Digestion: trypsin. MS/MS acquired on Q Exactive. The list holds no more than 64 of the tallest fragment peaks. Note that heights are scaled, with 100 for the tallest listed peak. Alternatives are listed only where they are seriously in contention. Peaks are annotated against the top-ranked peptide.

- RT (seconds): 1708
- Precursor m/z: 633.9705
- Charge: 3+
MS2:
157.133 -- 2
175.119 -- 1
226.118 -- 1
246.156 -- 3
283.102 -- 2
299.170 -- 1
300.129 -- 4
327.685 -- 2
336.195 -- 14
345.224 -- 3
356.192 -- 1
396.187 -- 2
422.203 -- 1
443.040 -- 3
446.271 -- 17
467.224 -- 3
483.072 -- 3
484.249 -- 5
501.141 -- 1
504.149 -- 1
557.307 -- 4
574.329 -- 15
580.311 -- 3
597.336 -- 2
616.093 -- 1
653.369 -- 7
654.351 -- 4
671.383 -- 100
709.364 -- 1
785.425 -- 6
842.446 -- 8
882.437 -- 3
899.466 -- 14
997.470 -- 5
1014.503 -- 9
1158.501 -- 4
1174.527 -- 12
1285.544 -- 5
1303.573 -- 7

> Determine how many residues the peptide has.
Residue count: 18.

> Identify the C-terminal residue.
Arginine, written R.

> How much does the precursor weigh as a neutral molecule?
(m/z − 1.00728) × 3 = 1898.890 Da.

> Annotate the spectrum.
y1 +R 175.119, y2 +A 246.156, y3 +V 345.224, y4 +T 446.271, y5 +Q 574.329, y6 +P 671.383, y6^2 336.195, y7 +N 785.425, y8 +G 842.446, y9 +G 899.466, y10 +D 1014.503, y11 +C[+57.0215] 1174.527, y12 +E 1303.573, b3 +AIN 299.170, b4 +G 356.192, b5 +Q 484.249, b6 +I 597.336, y5-NH3 557.307, y6-H2O 653.369, y6-NH3 654.351, y6-NH3^2 327.685, y9-NH3 882.437, y10-NH3 997.470, b5-NH3 467.224, b6-NH3 580.311, a2 157.133, int. PQ 226.118, int. NGQ 300.129

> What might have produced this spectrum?
* AINGQIEC[+57.0215]DGGNPQTVAR: 99%